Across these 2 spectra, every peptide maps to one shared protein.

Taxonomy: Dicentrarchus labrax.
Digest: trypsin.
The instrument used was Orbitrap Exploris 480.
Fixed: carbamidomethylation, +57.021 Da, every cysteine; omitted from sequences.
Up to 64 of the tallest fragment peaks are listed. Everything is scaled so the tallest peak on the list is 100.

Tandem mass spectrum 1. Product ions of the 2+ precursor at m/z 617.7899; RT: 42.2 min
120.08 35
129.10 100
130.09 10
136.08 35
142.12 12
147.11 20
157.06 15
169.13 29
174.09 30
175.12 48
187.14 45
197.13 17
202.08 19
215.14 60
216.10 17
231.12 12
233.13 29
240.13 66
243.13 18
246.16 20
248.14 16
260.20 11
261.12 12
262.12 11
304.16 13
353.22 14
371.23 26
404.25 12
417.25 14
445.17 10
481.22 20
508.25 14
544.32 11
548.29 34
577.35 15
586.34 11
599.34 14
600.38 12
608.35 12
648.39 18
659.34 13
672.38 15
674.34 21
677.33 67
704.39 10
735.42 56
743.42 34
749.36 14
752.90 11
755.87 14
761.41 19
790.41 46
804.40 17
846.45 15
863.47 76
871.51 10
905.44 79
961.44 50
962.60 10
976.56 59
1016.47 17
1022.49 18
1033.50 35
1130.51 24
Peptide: NSQDIEMLER
Probability: 99%
Labelled peaks:
* 905.44 = y7
* 677.33 = y5
* 175.12 = y1
* 790.41 = y6
* 1033.50 = y8
* 548.29 = y4
* 174.09 = a2
* 202.08 = b2
* 1016.47 = y8-NH3
* 417.25 = y3
* 508.25 = y8-H2O^2
* 304.16 = y2
* 445.17 = b4
Probably co-isolated: LEPYTEDMKAQIQQR (3+), giving b2 243.13, y4 544.32, y5 672.38, y6 743.42, y7 871.51

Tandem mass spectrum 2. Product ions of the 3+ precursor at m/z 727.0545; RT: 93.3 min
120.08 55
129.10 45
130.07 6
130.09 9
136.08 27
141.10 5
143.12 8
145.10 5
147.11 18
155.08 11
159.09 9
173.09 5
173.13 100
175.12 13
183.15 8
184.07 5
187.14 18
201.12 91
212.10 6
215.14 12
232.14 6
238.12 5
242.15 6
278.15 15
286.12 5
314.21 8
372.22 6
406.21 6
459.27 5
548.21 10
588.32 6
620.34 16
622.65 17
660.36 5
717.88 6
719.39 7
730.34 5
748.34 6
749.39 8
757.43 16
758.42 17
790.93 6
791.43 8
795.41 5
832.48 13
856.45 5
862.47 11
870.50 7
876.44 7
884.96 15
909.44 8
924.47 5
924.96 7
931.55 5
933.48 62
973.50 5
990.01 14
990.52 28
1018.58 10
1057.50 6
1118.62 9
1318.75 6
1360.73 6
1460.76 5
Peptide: TVLPGMFDSLKQLETLQMK
Probability: 99%
Labelled peaks:
* 173.13 = a2
* 201.12 = b2
* 933.48 = y16^2
* 120.08 = F immonium
* 129.10 = y1-H2O
* 990.52 = y8
* 147.11 = y1
* 187.14 = TL-CO internal
* 622.65 = y16^3
* 620.34 = y5
* 884.96 = y15^2
* 278.15 = y2
* 990.01 = y17^2
* 215.14 = TL internal
* 862.47 = y7
* 155.08 = PG internal
* 1118.62 = y9
* 130.09 = y1-NH3
* 791.43 = y13^2 M+1
* 314.21 = b3
* 749.39 = y6
* 924.96 = y16-NH3^2
* 876.44 = y15-NH3^2
* 1318.75 = y11
* 790.93 = y13^2
* 242.15 = QL internal
* 406.21 = y3
* 924.47 = y16-H2O^2
* 856.45 = y14^2
* 973.50 = y8-NH3
* 286.12 = PGM internal

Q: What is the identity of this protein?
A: LRRCT domain-containing protein (A0A8P4KES8).

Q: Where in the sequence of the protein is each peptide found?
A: TVLPGMFDSLKQLETLQMK (142-160), NSQDIEMLER (393-402).

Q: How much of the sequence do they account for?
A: 29 of 494 residues; coverage 6%.